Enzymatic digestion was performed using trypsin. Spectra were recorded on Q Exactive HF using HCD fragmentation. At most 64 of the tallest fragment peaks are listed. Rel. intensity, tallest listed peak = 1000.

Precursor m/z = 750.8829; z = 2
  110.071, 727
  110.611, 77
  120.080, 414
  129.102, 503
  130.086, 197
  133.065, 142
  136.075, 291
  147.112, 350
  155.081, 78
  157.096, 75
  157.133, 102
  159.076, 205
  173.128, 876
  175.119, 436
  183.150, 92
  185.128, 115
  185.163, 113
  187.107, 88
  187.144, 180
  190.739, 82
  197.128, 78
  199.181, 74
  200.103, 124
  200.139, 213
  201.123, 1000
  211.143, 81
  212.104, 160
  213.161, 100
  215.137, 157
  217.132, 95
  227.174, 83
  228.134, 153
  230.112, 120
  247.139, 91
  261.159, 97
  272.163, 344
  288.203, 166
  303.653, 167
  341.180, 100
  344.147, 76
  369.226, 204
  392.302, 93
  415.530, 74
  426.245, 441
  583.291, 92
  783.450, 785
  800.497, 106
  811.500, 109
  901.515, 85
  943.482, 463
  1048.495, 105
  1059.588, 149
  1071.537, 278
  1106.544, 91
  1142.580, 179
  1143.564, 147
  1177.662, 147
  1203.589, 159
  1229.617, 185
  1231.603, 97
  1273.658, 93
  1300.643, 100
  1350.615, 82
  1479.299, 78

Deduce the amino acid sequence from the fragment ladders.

Precursor m/z 750.8829, charge 2+, neutral mass 1499.751 Da.

The y series goes from the C-terminus, and its starting value is water plus a proton (19.018):
y1 175.119: +156.101 = R
y3 369.226: +194.107 = possibly P + P
y4 426.245: +57.019 = G
y(n) 783.450: +357.205 = an unresolved gap
y(n) 943.482: +160.032 = C(+57.02)
y(n) 1071.537: +128.055 = Q
y(n) 1142.580: +71.043 = A
y(n) 1300.643: +158.063 = a mass that would fit A + S, or G + T
How far from the last y ion to MH+? 200.12 = a mass that would fit L/I + S, or T + V

b fragments, read from the N-terminus, starting with one proton (1.007):
b2 201.123: +200.116 = a mass that would fit L/I + S, or T + V
b3 272.163: +71.040 = A
b(n) 1229.617: +957.454 = an unresolved gap
Taking water and the last b ion from MH+ leaves 253.13 = an unresolved gap

b 272.163 plus y 1142.580 differs from the neutral mass plus two protons by 87.02 = S
b 1229.617 plus y 369.226 differs from the neutral mass plus two protons by 97.08 = P
b 1229.617 plus y 175.119 differs from the neutral mass plus two protons by 97.03 = P

Sequence with mass gaps: <200.116>ASAQC(+57.02)<357.205>GPPR.

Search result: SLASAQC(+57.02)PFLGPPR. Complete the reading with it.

The gap of 200.116 is SL, calculated 200.116.
The gap of 357.205 is PFL, calculated 357.205.
The peptide's calculated mass is 1499.755 Da.

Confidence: 99%
Fragment matches: 201.123: b2+; 173.128: a2+; 783.450: y7+; 943.482: y8+; 426.245: y4+; 175.119: y1+; 120.080: immonium F; 272.163: b3+; 1071.537: y9+; 159.076: int(AS); 369.226: y3+; 1229.617: b12+; 1142.580: y10+; 212.104: int(ASA-H2O); 200.103: int(AQ); 230.112: int(ASA); 185.128: int(LA); 157.133: int(LA-CO); 1300.643: y12+; 341.180: b4-H2O+; 261.159: int(FL); 155.081: int(GP)